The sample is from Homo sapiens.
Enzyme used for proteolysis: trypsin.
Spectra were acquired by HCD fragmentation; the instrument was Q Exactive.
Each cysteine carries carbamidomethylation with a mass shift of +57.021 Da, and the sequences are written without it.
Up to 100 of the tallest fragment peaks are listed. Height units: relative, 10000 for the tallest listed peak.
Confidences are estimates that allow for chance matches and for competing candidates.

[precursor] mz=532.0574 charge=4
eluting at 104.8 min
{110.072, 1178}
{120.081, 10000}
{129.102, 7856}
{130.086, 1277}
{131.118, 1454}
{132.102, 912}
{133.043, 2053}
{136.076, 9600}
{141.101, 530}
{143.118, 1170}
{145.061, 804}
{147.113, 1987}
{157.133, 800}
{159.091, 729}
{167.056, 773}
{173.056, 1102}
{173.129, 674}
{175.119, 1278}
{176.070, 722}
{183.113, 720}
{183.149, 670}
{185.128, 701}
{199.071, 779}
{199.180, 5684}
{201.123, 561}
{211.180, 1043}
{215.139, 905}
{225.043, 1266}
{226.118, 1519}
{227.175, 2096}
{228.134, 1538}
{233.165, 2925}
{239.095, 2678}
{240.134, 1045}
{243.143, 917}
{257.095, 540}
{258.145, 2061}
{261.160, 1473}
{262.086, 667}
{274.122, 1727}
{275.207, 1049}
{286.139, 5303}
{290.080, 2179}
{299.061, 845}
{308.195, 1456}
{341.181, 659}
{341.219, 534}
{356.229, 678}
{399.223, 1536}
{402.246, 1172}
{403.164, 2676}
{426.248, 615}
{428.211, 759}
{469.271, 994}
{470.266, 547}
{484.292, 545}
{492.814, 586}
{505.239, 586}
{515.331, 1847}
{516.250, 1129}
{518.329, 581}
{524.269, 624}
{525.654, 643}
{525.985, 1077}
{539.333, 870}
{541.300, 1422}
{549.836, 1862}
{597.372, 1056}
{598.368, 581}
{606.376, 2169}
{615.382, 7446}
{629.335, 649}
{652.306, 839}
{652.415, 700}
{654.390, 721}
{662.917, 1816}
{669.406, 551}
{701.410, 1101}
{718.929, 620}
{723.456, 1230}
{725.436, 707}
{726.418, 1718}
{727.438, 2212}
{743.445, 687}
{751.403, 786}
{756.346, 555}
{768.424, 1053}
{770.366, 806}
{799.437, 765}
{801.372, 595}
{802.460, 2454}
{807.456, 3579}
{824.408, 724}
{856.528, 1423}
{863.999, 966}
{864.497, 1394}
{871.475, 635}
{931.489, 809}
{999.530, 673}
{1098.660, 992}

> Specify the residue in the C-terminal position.
K = lysine.

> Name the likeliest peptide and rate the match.
DGIILCELINKLQPGSVKK
Estimated confidence: 99%

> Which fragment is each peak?
129.10: y1-H2O; 130.09: y1-NH3; 133.04: immonium C(cam); 145.06: a2; 147.11: y1; 173.06: b2; 258.15: a3; 275.21: y2; 286.14: b3; 308.20: y6++; 341.18: int(PGSV); 341.22: int(LIN); 356.23: int(INK); 399.22: b4; 403.16: int(LCE); 492.81: y9++; 516.25: int(ILCE); 518.33: y5; 549.84: y10++; 597.37: y6-H2O; 606.38: y11++; 615.38: y6; 662.92: y12++; 718.93: y13-NH3++; 725.44: y7-H2O; 726.42: y7-NH3; 727.44: y13++; 743.45: y7; 801.37: b7; 807.46: y14++; 856.53: y8; 864.00: y15++; 864.50: y15++ isotope; 1098.66: y10

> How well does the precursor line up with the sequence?
A theoretical m/z of 532.0567 puts the error at +1.3 ppm.

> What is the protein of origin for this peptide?
Calponin-3 (CNN3, Q15417), residues 54 to 72.

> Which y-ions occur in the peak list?
y1, y2, y5, y6, y7, y8, y9, y10, y11, y12, y13, y14 and y15.

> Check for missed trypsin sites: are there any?
Missed cleavages: 2; C-terminal to K11 and K18.